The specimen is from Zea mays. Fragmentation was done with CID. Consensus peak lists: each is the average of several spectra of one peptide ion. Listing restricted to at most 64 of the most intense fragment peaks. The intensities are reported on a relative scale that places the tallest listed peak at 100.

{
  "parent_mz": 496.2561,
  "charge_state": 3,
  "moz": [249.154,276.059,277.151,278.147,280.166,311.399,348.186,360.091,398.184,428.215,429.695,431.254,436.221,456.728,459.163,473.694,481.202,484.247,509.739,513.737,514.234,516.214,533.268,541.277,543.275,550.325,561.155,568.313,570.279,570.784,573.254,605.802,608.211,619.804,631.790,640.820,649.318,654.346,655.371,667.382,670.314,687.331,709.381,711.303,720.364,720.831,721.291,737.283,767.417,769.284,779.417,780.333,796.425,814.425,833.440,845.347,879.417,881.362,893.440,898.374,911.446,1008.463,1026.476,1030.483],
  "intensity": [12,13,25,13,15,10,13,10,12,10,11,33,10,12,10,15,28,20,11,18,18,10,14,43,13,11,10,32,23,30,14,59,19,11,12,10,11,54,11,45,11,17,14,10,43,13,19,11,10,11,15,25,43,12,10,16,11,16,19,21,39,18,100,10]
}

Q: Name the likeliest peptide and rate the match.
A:
- LYALDDEVHLGNK, almost certain, 99%

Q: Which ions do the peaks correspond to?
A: 1026.476 y9, 605.802 y11++, 667.382 y6, 796.425 y7, 911.446 y8, 431.254 y4, 568.313 y5, 570.784 y10++ iso1, 481.202 int(DEVH), 277.151 b2, 570.279 y10++, 893.440 y8-H2O, 514.234 y9++ iso1, 1008.463 y9-H2O, 513.737 y9++, 687.331 y12++, 348.186 b3, 249.154 a2, 459.163 int(DDEV)

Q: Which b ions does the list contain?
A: b2 and b3.

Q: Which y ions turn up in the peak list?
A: y4, y5, y6, y7, y8, y9, y10, y11 and y12.